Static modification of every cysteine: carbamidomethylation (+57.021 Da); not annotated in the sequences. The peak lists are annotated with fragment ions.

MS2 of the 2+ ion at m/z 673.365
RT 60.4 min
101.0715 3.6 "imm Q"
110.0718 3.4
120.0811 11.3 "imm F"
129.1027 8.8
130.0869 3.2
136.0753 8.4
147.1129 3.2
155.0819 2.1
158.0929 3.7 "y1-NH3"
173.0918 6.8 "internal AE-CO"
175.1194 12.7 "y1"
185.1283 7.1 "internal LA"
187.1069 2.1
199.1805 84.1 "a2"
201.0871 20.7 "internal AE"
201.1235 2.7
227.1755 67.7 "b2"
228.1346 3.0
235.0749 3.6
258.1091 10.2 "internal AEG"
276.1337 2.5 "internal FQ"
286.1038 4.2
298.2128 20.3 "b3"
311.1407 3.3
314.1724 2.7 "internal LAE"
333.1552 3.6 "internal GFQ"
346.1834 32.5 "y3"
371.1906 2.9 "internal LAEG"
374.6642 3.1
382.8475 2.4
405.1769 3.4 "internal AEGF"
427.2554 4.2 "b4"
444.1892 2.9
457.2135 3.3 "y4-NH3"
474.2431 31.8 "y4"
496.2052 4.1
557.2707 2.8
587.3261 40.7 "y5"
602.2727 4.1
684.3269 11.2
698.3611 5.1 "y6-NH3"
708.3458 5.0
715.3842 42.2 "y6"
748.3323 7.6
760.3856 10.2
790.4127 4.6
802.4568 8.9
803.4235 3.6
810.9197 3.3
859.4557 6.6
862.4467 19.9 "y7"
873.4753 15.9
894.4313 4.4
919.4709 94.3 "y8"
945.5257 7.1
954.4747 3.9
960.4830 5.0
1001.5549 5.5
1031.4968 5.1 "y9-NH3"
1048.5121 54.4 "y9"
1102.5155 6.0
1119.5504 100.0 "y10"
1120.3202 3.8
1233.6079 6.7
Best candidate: LLAEGFQIQGNR - secure, 99%
PTMs: none | Elemental formula: C59H96N18O18 | Theoretical neutral mass: 1344.7150 Da | Matched intensity: 79% | Backbone bonds with an ion: 9 of 11 | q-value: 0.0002 | Measured neutral mass: 1344.715 Da | Residues the ladder does not order: G10-N11

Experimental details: The material is from Drosophila melanogaster. Recorded for this sample: strain: w1118; material: sperm from seminal vesicles; time: 7 days old; medium: cornmeal medium. The protease used was trypsin. Spectrometer: Q Exactive.